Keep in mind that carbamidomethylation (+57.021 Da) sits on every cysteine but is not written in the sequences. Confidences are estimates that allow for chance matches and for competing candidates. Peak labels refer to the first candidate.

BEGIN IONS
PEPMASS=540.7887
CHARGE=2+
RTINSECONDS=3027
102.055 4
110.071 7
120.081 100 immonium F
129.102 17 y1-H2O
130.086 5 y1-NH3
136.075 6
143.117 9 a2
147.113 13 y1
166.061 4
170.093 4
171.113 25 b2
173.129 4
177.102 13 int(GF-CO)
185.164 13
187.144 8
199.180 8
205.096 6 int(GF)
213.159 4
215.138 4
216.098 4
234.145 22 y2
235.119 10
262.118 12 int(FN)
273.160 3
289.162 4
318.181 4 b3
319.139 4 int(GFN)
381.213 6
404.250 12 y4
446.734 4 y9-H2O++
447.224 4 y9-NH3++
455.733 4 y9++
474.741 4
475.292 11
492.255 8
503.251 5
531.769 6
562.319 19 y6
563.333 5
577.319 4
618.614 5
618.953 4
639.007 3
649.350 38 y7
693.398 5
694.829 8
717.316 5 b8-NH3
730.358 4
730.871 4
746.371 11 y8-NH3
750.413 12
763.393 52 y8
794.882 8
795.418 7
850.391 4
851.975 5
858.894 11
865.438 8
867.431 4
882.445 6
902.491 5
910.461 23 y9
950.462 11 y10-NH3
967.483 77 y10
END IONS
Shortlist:
1. IGFNSSAGISK	firm
Error: +1.6 ppm; Matched intensity: 67%; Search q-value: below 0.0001; Precursor neutral mass: 1079.563 Da; Stretches of unproven order: S6-A7, G8-I9
Likely also present: GGTDGAQLSFK, charge 2, m/z 540.77; its peaks: 216.10 is b3, 381.21 is y3, 750.41 is y7, 865.44 is y8

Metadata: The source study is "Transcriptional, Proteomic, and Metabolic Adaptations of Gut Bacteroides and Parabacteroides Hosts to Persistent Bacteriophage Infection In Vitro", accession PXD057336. Digest: trypsin. The measurements used Orbitrap Exploris 480 as the mass spectrometer and HCD for fragmentation.